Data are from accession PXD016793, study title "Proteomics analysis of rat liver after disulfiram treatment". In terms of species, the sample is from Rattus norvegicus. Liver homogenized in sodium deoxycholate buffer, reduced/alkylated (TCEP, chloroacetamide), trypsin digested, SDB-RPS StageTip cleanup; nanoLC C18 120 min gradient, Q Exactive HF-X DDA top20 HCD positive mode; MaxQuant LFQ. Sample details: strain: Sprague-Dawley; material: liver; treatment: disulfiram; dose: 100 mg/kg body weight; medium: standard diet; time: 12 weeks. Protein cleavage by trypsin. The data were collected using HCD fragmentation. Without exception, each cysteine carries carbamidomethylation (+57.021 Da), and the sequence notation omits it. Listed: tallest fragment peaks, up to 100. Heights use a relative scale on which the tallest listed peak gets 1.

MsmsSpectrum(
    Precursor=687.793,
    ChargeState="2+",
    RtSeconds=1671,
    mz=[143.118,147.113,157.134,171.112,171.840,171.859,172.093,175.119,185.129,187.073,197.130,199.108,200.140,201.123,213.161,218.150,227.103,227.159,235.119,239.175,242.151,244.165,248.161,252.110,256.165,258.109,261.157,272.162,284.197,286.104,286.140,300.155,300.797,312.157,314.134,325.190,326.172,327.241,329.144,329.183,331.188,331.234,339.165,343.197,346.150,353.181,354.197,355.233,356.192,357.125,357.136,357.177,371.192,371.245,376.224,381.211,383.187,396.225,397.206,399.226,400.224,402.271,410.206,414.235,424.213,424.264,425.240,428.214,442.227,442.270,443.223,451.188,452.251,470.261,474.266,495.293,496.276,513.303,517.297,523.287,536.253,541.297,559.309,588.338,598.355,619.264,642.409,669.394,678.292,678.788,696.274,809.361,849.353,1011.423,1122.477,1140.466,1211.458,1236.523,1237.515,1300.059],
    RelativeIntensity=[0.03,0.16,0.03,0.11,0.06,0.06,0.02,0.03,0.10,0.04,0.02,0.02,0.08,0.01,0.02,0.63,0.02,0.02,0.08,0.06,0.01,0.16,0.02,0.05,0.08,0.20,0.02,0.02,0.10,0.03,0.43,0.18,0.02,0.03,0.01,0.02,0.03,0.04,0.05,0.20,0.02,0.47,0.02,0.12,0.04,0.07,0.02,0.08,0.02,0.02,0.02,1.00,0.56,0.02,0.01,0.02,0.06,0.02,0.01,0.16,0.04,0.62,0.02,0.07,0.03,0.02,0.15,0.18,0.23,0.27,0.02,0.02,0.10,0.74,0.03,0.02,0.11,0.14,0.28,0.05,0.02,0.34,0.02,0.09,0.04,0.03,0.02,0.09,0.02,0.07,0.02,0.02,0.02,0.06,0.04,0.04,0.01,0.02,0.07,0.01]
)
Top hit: HPESN(deam)LCCQTK
Match confidence: 90%
Modified residues: deamidation on N5
Cleavages seen: 10 of 10
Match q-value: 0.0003
Observed mass: 1373.571 Da
Interpreted peaks:
- y1, 147.113
- y2, 248.161
- y3, 376.224
- y4, 536.253
- y5, 696.274
- y6, 809.361
- y8, 1011.423
- y9, 1140.466
- y10, 1237.515
- y10^2+, 619.264
- b2, 235.119
- b4, 451.188
- b3-18, 346.150
- b10-17, 1211.458
- precursor-18^2+, 678.788